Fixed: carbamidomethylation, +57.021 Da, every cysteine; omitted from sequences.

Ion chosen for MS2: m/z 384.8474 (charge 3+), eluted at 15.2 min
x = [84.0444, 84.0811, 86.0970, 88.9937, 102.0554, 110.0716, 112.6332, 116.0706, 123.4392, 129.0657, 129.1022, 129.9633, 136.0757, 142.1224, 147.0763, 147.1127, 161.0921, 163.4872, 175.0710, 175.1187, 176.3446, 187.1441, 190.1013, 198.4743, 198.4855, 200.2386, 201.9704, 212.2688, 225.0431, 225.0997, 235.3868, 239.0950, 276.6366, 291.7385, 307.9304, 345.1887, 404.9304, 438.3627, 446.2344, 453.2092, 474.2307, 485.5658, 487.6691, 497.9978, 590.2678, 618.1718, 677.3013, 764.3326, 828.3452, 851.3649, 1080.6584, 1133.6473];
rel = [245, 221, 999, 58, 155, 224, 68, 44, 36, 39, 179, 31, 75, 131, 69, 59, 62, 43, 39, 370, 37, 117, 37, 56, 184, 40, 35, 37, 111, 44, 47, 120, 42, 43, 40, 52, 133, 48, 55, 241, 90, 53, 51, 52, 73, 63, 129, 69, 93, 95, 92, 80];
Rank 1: LTSSSSHYDR (confident)
Modifications: none
Bond coverage: 6 of 9
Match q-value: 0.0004
Protein: RRM domain-containing protein (A0A5K4F3L3)
Location: 969-978
Residues the ladder does not order: L1-S3, Y8-D9
Peak identities: 86.0970 [imm L/I] | 175.1187 [y1] | 453.2092 [y3] | 110.0716 [imm H] | 677.3013 [y5] | 187.1441 [a2] | 851.3649 [y7] | 136.0757 [imm Y] | 590.2678 [y4] | 764.3326 [y6] | 147.0763 [int. SS-CO] | 225.0997 [int. SH] | 175.0710 [int. SS]

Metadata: The sample originates from Schistosoma mansoni. Conditions of this sample: material: esophageal fragment; time: adult, 45 days after mouse infection. Digest: trypsin.